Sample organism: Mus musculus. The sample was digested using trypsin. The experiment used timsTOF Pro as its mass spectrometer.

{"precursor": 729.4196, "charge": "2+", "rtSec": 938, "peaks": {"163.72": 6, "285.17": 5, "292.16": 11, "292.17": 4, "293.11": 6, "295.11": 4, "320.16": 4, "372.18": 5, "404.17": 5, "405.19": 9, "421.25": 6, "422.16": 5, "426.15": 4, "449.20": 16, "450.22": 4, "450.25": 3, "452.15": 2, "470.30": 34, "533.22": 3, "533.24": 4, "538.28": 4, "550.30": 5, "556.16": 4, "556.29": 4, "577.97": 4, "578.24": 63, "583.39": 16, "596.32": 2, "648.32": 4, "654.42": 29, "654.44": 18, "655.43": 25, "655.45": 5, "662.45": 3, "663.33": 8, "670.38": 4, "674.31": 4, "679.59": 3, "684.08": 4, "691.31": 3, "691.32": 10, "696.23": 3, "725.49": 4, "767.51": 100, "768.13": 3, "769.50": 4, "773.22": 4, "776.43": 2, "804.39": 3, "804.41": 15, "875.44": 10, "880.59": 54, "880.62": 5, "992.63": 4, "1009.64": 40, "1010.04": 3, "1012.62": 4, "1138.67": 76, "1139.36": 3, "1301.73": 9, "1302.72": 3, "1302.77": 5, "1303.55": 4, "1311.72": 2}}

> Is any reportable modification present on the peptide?
Yes. Modification list: carbamidomethylation on the N-terminus.

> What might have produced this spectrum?
(+57.02)-VYEELLAIPVVR
Probability: 0.90

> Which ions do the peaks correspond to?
{"767.51": "y7", "1138.67": "y10", "578.24": "b4", "880.59": "y8", "1009.64": "y9", "470.30": "y4", "654.42": "y6", "583.39": "y5", "449.20": "b3", "804.41": "b6", "292.16": "a2", "875.44": "b7", "691.32": "b5", "1301.73": "y11", "663.33": "a5", "293.11": "int YE", "422.16": "int YEE", "320.16": "b2"}